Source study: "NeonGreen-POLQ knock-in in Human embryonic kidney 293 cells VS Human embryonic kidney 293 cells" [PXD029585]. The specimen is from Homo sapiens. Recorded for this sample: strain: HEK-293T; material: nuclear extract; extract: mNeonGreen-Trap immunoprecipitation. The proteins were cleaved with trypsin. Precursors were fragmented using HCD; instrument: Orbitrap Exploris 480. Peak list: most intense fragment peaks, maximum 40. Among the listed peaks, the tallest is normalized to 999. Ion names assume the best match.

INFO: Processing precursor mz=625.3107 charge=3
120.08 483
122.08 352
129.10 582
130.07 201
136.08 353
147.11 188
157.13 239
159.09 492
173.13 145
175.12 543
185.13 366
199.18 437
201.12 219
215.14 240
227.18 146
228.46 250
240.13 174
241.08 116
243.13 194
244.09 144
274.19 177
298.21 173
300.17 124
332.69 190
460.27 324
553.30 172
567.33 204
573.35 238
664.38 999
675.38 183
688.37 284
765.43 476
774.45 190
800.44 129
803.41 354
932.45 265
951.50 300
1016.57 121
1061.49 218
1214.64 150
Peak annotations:
- y1 +R, 175.12
- y2 +V, 274.19
- y3 +W, 460.27
- y4 +L, 573.35
- y5 +D, 688.37
- y6 +D, 803.41
- y7 +E, 932.45
- y8 +E, 1061.49
- b2-18, 240.13
- b5-18, 553.30
- W immonium, 159.09
Match: EKEAILEEEDDLWVR
Confidence: very high
PTMs: none
Monoisotopic mass: 1872.9105 Da
Bond coverage: 8 of 14
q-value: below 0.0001
Measured neutral mass: 1872.910 Da
Order not fixed by the main ion series: E1-E7
Apparently also in the isolation window: ALLWTPPPTPR, charge 2, m/z 624.86; its peaks: b2 185.13, b3 298.21, y5 567.33, y6 664.38, y7 765.43, y8 951.50